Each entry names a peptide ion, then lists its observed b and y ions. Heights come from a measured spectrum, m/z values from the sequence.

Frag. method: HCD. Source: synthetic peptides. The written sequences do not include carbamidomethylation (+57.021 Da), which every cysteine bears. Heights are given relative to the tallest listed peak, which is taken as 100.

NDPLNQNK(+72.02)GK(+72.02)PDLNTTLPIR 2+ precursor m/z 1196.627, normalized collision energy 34
175.119 17 y1+
230.077 5 b2+
327.130 7 b3+
385.256 35 y3+
440.214 5 b4+
498.340 5 y4+
599.388 4 y5+
682.315 3 b6+
700.435 7 y6+
814.478 7 y7+
927.562 23 y8+
996.474 3 b8+
1139.642 100 y10+
1339.758 11 y11+
1396.779 37 y12+
1596.896 10 y13+
1710.938 9 y14+

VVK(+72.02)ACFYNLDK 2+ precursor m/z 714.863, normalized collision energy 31
147.113 68 y1+
199.144 40 b2+
262.140 35 y2+
375.224 51 y3+
399.260 100 b3+
489.267 53 y4+
515.737 28 y8++
652.330 47 y5+
799.398 33 y6+
940.460 19 b7+
1030.466 5 y8+
1167.587 2 b9+
1329.651 13 y10+

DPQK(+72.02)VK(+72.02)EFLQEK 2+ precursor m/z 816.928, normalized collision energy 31
147.113 27 y1+
213.087 27 b2+
276.155 30 y2+
341.146 34 b3+
397.208 9 y6++
517.298 20 y4+
541.262 100 b4+
640.330 33 b5+
664.366 23 y5+
679.354 7 b10++
759.414 23 y11++
793.409 56 y6+
840.446 9 b6+
969.489 49 b7+
993.525 93 y7+
1092.594 41 y8+
1116.557 4 b8+
1292.710 65 y9+
1420.768 10 y10+